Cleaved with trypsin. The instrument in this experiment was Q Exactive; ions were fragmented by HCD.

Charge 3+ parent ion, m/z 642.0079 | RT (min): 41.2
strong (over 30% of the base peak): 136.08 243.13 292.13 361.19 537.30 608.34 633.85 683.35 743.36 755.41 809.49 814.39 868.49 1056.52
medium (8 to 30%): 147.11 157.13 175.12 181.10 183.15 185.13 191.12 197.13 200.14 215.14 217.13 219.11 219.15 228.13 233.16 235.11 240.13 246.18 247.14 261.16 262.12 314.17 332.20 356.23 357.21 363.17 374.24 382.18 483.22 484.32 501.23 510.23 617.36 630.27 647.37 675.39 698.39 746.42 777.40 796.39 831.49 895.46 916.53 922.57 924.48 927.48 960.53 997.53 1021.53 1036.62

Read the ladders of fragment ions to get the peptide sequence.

Precursor: m/z 642.0079; charge: 3+; neutral mass: 1923.002 Da.

Stepping through the y ions from the C-terminus, beginning from water plus a proton (19.018):
y1 147.11: +128.09 = K
y2 246.18: +99.07 = V
y3 374.24: +128.06 = Q
y4 537.30: +163.06 = Y
y5 608.34: +71.04 = A
y6 755.41: +147.07 = F
y7 868.49: +113.08 = L/I
y8 997.53: +129.04 = E
Spacing between the final y ion and MH+: 926.48 = an unassigned stretch

b series from the N-terminal end, starting value H+ (1.007):
b? 501.23: +500.22 = an unassigned stretch
b? 630.27: +129.04 = E
b? 743.36: +113.09 = L/I
b? 814.39: +71.03 = A
b? 927.48: +113.09 = L/I
b? 1056.52: +129.04 = E

Putting the steps together: <gap 500.22>ELALELFAYQVK. This is not a full sequence. Mass does not tell L from I, so L stands for either.

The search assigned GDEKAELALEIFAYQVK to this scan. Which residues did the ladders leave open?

Gap 500.22 -> GDEKA (500.223)
Peptide mass: 1922.999 Da (calculated).

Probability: 99%
Peak annotations:
  136.08 imm. Y
  147.11 y1
  157.13 LA-28 internal
  185.13 LA internal
  191.12 FA-28 internal
  200.14 KA internal
  215.14 EL-28 internal
  219.11 FA internal
  228.13 QV internal
  233.16 IF-28 internal
  235.11 AY internal
  243.13 EL internal
  246.18 y2
  261.16 IF internal
  292.13 YQ internal
  314.17 AEL internal
  332.20 IFA internal
  356.23 y3-18
  357.21 y3-17
  363.17 AYQ internal
  374.24 y3
  382.18 FAY internal
  483.22 b5-18
  501.23 b5
  510.23 FAYQ internal
  537.30 y4
  608.34 y5
  630.27 b6
  743.36 b7
  755.41 y6
  814.39 b8
  868.49 y7
  927.48 b9
  997.53 y8
  1056.52 b10